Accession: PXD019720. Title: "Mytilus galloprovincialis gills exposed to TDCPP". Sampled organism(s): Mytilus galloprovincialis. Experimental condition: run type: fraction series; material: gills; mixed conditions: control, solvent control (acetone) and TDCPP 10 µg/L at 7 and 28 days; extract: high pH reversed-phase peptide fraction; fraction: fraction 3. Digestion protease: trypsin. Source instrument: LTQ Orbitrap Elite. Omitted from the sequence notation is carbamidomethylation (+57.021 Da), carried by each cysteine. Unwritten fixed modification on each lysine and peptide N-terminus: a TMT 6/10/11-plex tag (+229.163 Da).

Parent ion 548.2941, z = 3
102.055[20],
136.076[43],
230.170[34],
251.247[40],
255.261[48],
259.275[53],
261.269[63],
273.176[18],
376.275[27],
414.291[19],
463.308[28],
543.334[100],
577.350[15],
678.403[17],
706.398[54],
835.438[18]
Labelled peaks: y1 at 376.275 | y2 at 463.308 | y3 at 577.350 | b2 at 414.291 | b3 at 543.334 | b4 at 706.398 | b5 at 835.438 | a4 at 678.403 | Imm-E at 102.055 | Imm-Y at 136.076 | tag ion at 230.170
Potential peptides:
  LAEYEGSSNSK [99%]
Modified residues: only the fixed ones; Formula: C65[13C]8H117N15[15N]2O25; Theoretical neutral mass: 1641.8616 Da; Mass error: -0.7 ppm; Matched intensity: 63%; Cleavages seen: 7 of 10; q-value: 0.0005; Source protein: Uncharacterized protein (MGAL_10B029697, A0A8B6GZK4); Location: 272-282; Species: Mytilus galloprovincialis